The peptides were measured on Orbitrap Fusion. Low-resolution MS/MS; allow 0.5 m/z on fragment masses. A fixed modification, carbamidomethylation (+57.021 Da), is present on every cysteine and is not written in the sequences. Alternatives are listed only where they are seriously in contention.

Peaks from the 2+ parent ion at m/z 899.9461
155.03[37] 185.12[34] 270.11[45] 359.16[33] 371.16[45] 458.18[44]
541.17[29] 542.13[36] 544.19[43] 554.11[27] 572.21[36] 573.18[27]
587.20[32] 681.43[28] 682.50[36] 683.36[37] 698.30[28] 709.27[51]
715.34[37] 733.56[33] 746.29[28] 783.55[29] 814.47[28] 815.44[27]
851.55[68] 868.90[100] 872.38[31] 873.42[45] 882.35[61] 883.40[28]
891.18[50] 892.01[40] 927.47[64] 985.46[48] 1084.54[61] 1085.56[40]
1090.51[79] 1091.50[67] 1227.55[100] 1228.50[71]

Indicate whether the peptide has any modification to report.
Yes, as follows: a heavy SILAC label on K15.

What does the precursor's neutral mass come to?
1797.878 Da, from (m/z − 1.00728) × 2.

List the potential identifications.
FSVTHHYLVQESTDK[Label:13C(6)15N(2)]
Assignment confidence: confident

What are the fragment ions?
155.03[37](y(1)) 185.12[34](?) 270.11[45](y(2)) 359.16[33](?) 371.16[45](y(3)) 458.18[44](y(4))
541.17[29](?) 542.13[36](?) 544.19[43](?) 554.11[27](b(5)-18) 572.21[36](b(5)) 573.18[27](?)
587.20[32](y(5)) 681.43[28](a(6)) 682.50[36](?) 683.36[37](?) 698.30[28](y(6)-17) 709.27[51](b(6))
715.34[37](y(6)) 733.56[33](y(12)(2+)) 746.29[28](?) 783.55[29](?) 814.47[28](y(7)) 815.44[27](?)
851.55[68](?) 868.90[100](?) 872.38[31](b(7)) 873.42[45](?) 882.35[61](?) 883.40[28](?)
891.18[50](p-18(2+)) 892.01[40](?) 927.47[64](y(8)) 985.46[48](b(8)) 1084.54[61](b(9)) 1085.56[40](b(9) isotope)
1090.51[79](y(9)) 1091.50[67](y(9) isotope) 1227.55[100](y(10)) 1228.50[71](y(10) isotope)

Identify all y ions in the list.
y1, y2, y3, y4, y5, y6, y7, y8, y9, y10 and y12.

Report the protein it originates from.
Rab3 GTPase-activating protein catalytic subunit (RAB3GAP1, Q15042), residues 72 to 86.